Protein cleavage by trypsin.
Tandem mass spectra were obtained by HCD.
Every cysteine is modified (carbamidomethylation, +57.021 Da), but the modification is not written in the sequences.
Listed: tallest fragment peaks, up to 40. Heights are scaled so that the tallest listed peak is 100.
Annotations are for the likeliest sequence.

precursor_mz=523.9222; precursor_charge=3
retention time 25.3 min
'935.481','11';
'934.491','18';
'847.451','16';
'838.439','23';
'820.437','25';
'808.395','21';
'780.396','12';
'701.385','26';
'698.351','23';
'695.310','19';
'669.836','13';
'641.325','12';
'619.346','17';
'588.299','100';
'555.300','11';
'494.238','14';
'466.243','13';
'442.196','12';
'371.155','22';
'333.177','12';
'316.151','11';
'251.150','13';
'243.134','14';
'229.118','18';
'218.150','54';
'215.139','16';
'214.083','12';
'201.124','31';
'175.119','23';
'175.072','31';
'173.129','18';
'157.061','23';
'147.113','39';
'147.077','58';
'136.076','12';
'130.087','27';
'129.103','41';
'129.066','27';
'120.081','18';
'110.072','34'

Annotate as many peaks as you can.
y1 +K (147.11) | y2 +A (218.15) | y3 +D (333.18) | y6 +PSA (588.30) | y7 +I (701.39) | y8 +H (838.44) | y11++ +GTI (555.30) | y13++ +GD (641.33) | y14++ +G (669.84) | y15++ +G (698.35) | b2 +SS (175.07) | y1-H2O (129.10) | y1-NH3 (130.09) | y2-NH3 (201.12) | y3-NH3 (316.15) | y8-H2O (820.44) | b2-H2O (157.06) | b3-H2O (214.08) | a2 (147.08) | int. TI (215.14) | int. IH (251.15) | int. PSAD (371.16) | int. PSADA (442.20) | immonium H (110.07)

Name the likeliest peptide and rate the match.
- SSGGGDGTIHIPSADAK (confidence 0.99)

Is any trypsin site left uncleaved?
It has none.

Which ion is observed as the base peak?
mz=588.299; ion=y6; description=the last 6 residues (PSADAK), charge 1+